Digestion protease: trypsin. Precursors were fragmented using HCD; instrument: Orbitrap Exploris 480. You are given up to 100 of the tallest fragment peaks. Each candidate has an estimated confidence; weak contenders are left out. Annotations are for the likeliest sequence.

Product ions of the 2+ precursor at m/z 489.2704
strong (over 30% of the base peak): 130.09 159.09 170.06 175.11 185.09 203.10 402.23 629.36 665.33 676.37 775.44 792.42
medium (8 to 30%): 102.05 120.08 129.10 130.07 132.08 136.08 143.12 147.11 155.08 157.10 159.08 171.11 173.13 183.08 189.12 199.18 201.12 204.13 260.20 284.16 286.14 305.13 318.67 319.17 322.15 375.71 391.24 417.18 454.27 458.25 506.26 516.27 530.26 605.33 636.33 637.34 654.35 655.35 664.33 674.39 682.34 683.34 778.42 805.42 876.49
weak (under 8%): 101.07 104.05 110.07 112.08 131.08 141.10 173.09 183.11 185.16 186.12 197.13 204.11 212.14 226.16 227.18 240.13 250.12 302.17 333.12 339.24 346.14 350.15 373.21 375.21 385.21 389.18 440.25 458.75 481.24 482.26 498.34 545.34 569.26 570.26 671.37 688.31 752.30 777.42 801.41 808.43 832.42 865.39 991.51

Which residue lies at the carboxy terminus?
Lysine (K)

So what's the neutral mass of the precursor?
The calculation (m/z − 1.00728) × 2 returns 976.526 Da.

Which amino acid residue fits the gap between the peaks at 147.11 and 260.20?
The spacing of 113.09 matches leucine or isoleucine (L/I), whose residue mass is 113.08.

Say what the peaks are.
104.05 (imm M); 129.10 (y1-H2O); 130.09 (y1-NH3); 147.11 (y1); 175.11 (a2); 185.09 (b2-H2O); 203.10 (b2); 260.20 (y2); 284.16 (b3-H2O); 286.14 (AVD internal); 302.17 (b3); 346.14 (VDM internal); 373.21 (b4); 385.21 (VAVD internal); 391.24 (y3); 417.18 (AVDM internal); 454.27 (b5-H2O); 506.26 (y4); 605.33 (y5); 676.37 (y6); 775.44 (y7); 876.49 (y8)

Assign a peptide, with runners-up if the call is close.
TTVAVDMLK
ID confidence: high
Other possibilities: -

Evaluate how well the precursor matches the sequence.
The deviation from the calculated m/z of 489.2704 is -0.1 ppm.